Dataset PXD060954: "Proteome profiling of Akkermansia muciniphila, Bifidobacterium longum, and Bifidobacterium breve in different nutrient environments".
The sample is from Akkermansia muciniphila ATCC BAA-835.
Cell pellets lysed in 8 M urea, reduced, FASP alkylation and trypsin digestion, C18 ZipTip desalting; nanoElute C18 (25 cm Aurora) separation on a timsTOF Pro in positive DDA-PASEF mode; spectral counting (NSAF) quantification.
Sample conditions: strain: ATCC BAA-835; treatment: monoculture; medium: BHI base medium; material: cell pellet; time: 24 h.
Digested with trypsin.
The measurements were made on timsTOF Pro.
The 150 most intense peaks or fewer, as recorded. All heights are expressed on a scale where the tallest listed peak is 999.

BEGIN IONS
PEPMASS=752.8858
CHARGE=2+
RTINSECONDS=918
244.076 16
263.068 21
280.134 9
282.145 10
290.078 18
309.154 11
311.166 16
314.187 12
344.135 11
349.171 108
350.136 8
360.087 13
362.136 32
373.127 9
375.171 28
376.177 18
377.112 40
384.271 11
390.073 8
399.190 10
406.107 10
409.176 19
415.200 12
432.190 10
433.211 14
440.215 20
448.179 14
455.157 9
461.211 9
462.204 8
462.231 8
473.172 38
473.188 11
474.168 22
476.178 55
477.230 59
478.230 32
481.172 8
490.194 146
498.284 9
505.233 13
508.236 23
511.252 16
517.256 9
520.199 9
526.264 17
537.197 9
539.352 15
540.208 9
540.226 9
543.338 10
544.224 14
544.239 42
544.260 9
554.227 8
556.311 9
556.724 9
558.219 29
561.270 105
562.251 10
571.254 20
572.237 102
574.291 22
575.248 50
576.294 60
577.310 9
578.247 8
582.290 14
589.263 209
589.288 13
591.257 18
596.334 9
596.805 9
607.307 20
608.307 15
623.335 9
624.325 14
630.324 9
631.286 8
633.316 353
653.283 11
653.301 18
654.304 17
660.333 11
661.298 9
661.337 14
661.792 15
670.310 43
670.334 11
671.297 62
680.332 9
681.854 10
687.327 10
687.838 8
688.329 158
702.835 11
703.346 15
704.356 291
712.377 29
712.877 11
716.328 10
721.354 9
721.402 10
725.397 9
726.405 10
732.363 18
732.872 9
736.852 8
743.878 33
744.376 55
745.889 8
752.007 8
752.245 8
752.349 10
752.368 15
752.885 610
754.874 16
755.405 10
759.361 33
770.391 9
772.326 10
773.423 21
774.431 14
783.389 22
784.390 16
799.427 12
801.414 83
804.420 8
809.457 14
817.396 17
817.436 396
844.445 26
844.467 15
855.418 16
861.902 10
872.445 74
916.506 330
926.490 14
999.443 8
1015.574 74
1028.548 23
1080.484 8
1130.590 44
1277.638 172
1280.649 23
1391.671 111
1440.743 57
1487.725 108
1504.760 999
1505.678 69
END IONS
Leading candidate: LNM(ox)DVVLAGVQSDK [99%]
Modified residues: oxidation on M3; Monoisotopic mass: 1503.7603 Da; Error: -2.2 ppm; Share of listed intensity explained: 75%; Species: Akkermansia muciniphila; Order not fixed by the main ion series: S12-K14
Ions assigned: 263.07 [int. M(ox)D] | 349.17 [y3] | 362.14 [int. M(ox)DV] | 375.17 [b3] | 377.11 [int. NM(ox)D] | 473.17 [b4-NH3] | 476.18 [int. NM(ox)DV] | 477.23 [y4] | 478.23 [y4 13C] | 490.19 [b4] | 561.27 [a5] | 571.25 [b5-H2O] | 572.24 [b5-NH3] | 576.29 [y5] | 589.26 [b5] | 630.32 [y12-H2O 2+] | 633.32 [y6] | 660.33 [a6] | 670.31 [b6-H2O] | 671.30 [b6-NH3] | 687.33 [y7-NH3] | 687.84 [y13-NH3 2+] | 688.33 [b6] | 704.36 [y7] | 743.88 [p-H2O 2+] | 744.38 [p-NH3 2+] | 752.89 [p 2+] | 773.42 [a7] | 774.43 [a7 13C] | 799.43 [y8-H2O] | 801.41 [b7] | 817.44 [y8] | 855.42 [b8-NH3] | 872.45 [b8] | 916.51 [y9] | 1015.57 [y10] | 1028.55 [b10] | 1130.59 [y11] | 1277.64 [y12] | 1391.67 [y13] | 1504.76 [p]